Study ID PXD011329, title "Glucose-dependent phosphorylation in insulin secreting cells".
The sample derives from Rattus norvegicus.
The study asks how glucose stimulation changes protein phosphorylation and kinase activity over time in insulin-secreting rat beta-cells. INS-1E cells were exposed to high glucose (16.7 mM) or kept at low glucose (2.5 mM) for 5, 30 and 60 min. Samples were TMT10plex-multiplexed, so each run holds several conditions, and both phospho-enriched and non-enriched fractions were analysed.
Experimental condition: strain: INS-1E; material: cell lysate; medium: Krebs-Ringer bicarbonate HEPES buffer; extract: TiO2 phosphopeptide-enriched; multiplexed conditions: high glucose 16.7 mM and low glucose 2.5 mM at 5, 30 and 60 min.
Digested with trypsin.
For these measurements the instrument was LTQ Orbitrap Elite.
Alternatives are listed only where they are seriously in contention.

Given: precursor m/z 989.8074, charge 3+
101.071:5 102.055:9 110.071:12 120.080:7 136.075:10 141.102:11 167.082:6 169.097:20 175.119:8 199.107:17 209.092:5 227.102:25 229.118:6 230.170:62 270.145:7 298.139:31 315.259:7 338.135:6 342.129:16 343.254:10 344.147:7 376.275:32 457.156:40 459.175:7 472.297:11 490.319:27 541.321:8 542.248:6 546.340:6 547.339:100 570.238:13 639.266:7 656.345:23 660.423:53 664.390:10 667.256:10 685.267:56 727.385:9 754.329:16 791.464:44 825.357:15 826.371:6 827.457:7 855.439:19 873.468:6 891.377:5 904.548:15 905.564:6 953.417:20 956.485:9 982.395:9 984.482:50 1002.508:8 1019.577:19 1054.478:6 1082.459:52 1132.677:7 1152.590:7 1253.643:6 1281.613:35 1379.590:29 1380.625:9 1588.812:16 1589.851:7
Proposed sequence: [+229.1629]-IES[+79.9663]DAQEPAEPEDDLDIMLGNK[+229.1629]
Confidence: almost certain
Modifications: a TMT 6/10/11-plex tag on the N-terminus, phosphorylation on S3 and a TMT 6/10/11-plex tag on K22 | Calculated monoisotopic mass: 2966.3874 Da | Precursor mass error: +4.4 ppm | Backbone bonds with an ion: 13 of 21 | From protein: Eukaryotic translation initiation factor 2 subunit 2 (Eif2s2, A6KI11) | Species: Rattus norvegicus
Peak assignments: 376.275 = y1+ +K[+229.1629], 490.319 = y2+ +N, 547.339 = y3+ +G, 660.423 = y4+ +L, 791.464 = y5+ +M, 904.548 = y6+ +I, 1019.577 = y7+ +D, 1588.812 = y12+, 343.254 = b1+ +[+229.1629]-I, 472.297 = b2+ +E, 825.357 = b5+ +S[+79.9663]DA, 953.417 = b6+ +Q, 1082.459 = b7+ +E, 1379.590 = b10+ +PAE, 541.321 = b3-H3PO4+, 656.345 = b4-H3PO4+, 727.385 = b5-H3PO4+, 855.439 = b6-H3PO4+, 984.482 = b7-H3PO4+, 1281.613 = b10-H3PO4+, 315.259 = a1+, 141.102 = int PA-CO, 169.097 = int PA, 199.107 = int EP-CO, 209.092 = int EP-H2O, 227.102 = int EP, 229.118 = int DL, 298.139 = int EPA, 342.129 = int PED, 344.147 = int DDL, 457.156 = int PEDD, 459.175 = int DDLD, 570.238 = int PEDDL, 639.266 = int PAEPED, 685.267 = int PEDDLD, 101.071 = imm Q, 102.055 = imm E, 230.170 = whole tag